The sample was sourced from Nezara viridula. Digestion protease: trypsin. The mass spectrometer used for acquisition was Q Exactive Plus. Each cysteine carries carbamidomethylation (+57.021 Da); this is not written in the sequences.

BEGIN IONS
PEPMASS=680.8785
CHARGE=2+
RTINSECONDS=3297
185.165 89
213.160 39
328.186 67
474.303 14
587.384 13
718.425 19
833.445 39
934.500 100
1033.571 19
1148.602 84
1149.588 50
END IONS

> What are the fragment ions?
a2 185.165 | b2 213.160 | b3 328.186 | y4 474.303 | y5 587.384 | y6 718.425 | y7 833.445 | y8 934.500 | y9 1033.571 | y10 1148.602

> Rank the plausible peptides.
{"VLDVTDMISVLR": "99%"}